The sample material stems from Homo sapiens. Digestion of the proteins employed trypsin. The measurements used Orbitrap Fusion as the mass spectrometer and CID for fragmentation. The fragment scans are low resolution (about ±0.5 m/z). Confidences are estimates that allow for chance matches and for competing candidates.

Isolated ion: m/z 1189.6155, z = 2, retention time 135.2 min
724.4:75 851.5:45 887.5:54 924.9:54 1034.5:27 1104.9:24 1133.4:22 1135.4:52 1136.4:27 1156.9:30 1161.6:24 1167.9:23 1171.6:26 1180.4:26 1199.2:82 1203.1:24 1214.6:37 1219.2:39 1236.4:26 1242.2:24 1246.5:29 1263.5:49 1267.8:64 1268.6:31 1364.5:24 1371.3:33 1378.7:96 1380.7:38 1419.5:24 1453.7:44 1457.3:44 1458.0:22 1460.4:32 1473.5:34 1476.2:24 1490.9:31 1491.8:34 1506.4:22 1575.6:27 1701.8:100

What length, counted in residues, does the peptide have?
It contains 18 residues.

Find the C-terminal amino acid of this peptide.
That is lysine (K).

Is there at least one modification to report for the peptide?
Yes, namely a TMT 6/10/11-plex tag on K18.

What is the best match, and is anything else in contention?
{"LGTEEFPLIDQTFYPNHK[TMT6plex]": "secure, 99%"}

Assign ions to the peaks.
1701.8 is y(12), 1378.7 is y(9), 724.4 is y(4), 887.5 is y(5) or b(8), 924.9 is y(13)²⁺, 851.5 is y(12)²⁺, 1491.8 is y(10), 1034.5 is y(6), 1180.4 is prec-H2O²⁺, 1104.9 is y(16)²⁺, 1133.4 is y(17)²⁺

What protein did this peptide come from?
Synapsin-1 (SYN1, P17600), residues 239 to 256.

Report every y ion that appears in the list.
y4, y6, y9, y10, y12, y13, y16 and y17.

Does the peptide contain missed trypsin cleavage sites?
There are none.

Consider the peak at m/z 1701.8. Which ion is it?
The ion y(12) accounts for m/z 1701.8: the last 12 residues (PLIDQTFYPNHK), charge 1+.